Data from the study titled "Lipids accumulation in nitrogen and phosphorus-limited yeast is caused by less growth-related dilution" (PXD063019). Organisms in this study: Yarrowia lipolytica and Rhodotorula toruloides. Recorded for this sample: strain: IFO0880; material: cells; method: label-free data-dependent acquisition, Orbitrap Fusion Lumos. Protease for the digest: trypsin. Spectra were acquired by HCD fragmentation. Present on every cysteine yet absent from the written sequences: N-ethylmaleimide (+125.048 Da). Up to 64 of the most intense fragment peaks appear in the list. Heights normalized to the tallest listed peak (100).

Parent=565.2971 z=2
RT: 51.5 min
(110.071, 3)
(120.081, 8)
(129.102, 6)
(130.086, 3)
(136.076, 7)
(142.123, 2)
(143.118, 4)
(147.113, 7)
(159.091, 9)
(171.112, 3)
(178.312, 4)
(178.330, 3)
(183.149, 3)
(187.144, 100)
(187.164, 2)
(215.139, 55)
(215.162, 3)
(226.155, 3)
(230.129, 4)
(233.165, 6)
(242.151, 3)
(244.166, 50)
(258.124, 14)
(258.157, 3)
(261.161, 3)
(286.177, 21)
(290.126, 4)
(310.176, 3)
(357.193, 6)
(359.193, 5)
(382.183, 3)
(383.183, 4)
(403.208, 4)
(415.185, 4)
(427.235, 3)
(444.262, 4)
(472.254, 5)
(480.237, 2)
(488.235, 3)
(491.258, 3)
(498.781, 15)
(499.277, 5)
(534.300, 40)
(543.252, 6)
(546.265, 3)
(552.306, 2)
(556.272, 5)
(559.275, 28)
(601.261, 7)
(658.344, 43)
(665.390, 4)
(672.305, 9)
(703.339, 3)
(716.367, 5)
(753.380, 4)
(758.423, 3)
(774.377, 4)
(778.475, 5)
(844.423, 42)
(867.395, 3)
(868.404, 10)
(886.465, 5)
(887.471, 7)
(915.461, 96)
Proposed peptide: TLAWVAEDPK (99%)
Modified residues: none
Formula: C52H80N12O16
Error: -1.7 ppm
Intensity explained: 70%
Bonds covered: 8 of 9
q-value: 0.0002
Precursor neutral mass: 1128.580 Da
Fragment annotation:
147.113,y1
244.166,y2
359.193,y3
488.235,y4
559.275,y5
658.344,y6
844.423,y7
915.461,y8
215.139,b2
286.177,b3
472.254,b4
129.102,y1-18
130.086,y1-17
226.155,y2-18
187.144,a2
444.262,a4
143.118,internal VA-28
171.112,internal VA
230.129,internal AW-28
258.124,internal AW
357.193,internal AWV
415.185,internal VAED
159.091,imm. W